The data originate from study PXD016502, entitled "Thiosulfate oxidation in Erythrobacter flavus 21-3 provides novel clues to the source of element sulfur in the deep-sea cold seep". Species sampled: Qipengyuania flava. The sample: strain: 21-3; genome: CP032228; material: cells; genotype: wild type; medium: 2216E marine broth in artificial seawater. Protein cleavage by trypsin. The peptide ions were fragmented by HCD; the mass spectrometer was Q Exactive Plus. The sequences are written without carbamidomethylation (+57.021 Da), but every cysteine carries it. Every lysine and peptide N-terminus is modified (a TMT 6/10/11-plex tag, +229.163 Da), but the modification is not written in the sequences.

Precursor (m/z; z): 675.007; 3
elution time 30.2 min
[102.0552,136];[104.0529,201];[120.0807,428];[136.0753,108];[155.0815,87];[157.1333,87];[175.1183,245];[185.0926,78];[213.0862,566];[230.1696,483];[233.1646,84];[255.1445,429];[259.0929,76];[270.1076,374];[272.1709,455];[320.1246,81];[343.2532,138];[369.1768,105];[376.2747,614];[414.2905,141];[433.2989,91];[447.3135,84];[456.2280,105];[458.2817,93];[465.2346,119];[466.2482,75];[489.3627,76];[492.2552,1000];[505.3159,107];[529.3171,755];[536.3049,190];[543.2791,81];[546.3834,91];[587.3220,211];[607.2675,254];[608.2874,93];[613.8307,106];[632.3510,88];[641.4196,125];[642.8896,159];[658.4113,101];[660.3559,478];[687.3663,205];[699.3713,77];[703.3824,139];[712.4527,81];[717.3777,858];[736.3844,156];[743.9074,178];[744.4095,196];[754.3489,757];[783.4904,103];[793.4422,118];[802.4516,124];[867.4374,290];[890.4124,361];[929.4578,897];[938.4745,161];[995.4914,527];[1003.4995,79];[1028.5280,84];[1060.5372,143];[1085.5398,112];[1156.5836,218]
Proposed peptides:
* LADMGPDVGAIFDGYPR (confident, 99%)
Modified residues: only the fixed ones; Calculated monoisotopic mass: 2022.0084 Da; Share of listed intensity explained: 66%; Source protein: Adenylate kinase (adk, A0A222ETK1); Position in protein: 72-88; Protein's organism: Qipengyuania flava; Order not shown by the fragments: P6-D7, F12-D13, G14-Y15
Ions assigned: imm(M) at 104.0529, imm(F) at 120.0807, imm(Y) at 136.0753, int. GP at 155.0815, y1+ at 175.1183, int. PD-CO at 185.0926, int. PD at 213.0862, intact tag at 230.1696, y2-NH3+ at 255.1445, int. GPD at 270.1076, y2+ at 272.1709, int. FDG at 320.1246, b1+ at 343.2532, int. GPDV at 369.1768, b2+ at 414.2905, y4+ at 492.2552, b3+ at 529.3171, b4+ at 660.3559, b5-H2O+ at 699.3713, b5+ at 717.3777, y6+ at 754.3489, y7+ at 867.4374, b7+ at 929.4578, y8+ at 938.4745, y9+ at 995.4914, b8+ at 1028.5280, b9+ at 1085.5398, b10+ at 1156.5836
Probable second peptide in the scan: VSTDAVEELLEACK, 3+, precursor 674.70. Ions: y1+ at 376.2747, y2+ at 536.3049, b5+ at 703.3824, y4+ at 736.3844, b6+ at 802.4516, b8+ at 1060.5372